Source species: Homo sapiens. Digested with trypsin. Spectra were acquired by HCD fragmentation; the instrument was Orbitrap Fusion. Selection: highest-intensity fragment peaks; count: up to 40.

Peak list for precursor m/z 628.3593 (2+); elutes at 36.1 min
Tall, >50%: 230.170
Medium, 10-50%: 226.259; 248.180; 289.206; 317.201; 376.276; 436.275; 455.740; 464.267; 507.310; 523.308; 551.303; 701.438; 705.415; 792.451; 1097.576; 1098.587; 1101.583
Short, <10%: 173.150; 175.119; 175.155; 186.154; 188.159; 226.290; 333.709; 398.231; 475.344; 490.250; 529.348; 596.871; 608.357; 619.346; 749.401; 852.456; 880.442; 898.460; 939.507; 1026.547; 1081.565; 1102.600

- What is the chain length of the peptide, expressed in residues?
  Residue count: 7.

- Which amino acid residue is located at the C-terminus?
  K, that is, lysine.

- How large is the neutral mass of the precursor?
  It is 1254.704 Da, since (m/z − 1.00728) × 2 gives that value.

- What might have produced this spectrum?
  [TMT6plex]-SFSPTMK[TMT6plex], very strong, 99%

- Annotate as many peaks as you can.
  y1 = 376.276; y2 = 507.310; y3 = 608.357; y4 = 705.415; y5 = 792.451; y6 = 939.507; b1 = 317.201; b2 = 464.267; b3 = 551.303; b5 = 749.401; b6 = 880.442; a1 = 289.206; a2 = 436.275; a3 = 523.308; parent-H2O²⁺ = 619.346; cleaved tag = 230.170

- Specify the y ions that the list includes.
  y1, y2, y3, y4, y5 and y6.

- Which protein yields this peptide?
  Protein strawberry notch homolog 1 (SBNO1, A3KN83), residues 212 to 218.

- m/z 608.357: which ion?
  The m/z 608.357 peak is y3, meaning the last 3 residues (TMK), charge 1+.